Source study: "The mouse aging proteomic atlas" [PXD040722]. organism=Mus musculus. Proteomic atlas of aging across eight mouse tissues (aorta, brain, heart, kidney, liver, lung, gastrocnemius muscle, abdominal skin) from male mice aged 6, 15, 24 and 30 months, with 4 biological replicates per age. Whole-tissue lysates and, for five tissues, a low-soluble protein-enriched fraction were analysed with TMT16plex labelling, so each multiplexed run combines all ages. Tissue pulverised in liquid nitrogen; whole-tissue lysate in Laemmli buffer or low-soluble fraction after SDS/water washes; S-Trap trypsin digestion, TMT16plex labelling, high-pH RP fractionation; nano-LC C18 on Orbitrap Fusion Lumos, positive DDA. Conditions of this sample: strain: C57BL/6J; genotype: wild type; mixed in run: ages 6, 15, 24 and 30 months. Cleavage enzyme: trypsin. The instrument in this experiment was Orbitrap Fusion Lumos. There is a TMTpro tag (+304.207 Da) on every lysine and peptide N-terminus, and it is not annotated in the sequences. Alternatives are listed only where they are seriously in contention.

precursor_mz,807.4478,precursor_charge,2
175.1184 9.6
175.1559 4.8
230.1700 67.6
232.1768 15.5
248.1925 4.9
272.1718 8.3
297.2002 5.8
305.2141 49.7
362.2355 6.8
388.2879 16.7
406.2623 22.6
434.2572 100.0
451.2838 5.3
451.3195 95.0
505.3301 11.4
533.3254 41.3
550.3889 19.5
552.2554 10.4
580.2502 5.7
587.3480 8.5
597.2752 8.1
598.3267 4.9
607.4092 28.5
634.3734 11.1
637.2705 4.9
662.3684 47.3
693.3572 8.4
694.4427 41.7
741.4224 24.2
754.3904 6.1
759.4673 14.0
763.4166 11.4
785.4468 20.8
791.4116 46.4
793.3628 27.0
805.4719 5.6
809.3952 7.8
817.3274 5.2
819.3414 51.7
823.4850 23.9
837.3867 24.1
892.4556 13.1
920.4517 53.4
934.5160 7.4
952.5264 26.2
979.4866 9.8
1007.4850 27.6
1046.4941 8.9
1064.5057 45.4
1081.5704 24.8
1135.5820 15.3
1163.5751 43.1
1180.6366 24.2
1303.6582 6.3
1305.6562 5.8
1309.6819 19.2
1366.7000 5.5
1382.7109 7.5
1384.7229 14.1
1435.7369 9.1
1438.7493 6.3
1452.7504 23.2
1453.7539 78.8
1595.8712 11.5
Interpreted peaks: 305.2141 (whole tag), 406.2623 (a1), 434.2572 (b1), 451.3195 (y1), 505.3301 (a2), 533.3254 (b2), 550.3889 (y2), 607.4092 (y3), 634.3734 (a3), 662.3684 (b3), 694.4427 (y4), 763.4166 (a4), 791.4116 (b4), 805.4719 (y5-H2O), 823.4850 (y5), 892.4556 (a5), 920.4517 (b5), 934.5160 (y6-H2O), 952.5264 (y6), 979.4866 (a6), 1007.4850 (b6), 1046.4941 (b7-H2O), 1064.5057 (b7), 1081.5704 (y7), 1135.5820 (a8), 1163.5751 (b8), 1180.6366 (y8)
Possible identities:
- EVEEESGVK (99%)
Modifications: only the fixed ones
Error: +0.3 ppm
Share of listed intensity explained: 60%
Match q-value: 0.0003
Residues the ladder does not order: none